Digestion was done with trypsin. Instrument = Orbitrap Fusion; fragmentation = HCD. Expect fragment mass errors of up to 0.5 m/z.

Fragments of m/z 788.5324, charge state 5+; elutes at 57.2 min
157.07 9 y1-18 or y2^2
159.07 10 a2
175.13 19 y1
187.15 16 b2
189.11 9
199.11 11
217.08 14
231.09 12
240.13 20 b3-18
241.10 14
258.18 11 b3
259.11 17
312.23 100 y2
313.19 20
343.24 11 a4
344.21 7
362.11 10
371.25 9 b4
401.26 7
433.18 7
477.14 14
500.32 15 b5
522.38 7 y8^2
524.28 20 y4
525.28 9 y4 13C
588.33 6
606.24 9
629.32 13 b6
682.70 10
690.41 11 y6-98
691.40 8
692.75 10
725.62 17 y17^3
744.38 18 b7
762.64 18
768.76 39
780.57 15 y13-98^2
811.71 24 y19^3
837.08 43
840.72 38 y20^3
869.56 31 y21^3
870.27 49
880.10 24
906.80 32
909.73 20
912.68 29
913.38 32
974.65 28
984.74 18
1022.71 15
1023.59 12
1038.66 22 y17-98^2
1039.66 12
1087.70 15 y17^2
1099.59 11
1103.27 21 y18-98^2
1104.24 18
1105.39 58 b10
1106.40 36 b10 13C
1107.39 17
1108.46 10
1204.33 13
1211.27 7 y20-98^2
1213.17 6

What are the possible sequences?
- VSALEEDMDDVESSEEEEEEDEKLERVPS(ph)PDHR (prob. 95%)

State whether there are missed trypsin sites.
The number of missed sites is 2: after K23 and R26.

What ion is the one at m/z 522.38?
m/z 522.38 represents y8^2, namely the last 8 residues (RVPSPDHR), charge 2+.

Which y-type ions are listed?
y1, y2, y4, y8, y17, y19, y20 and y21.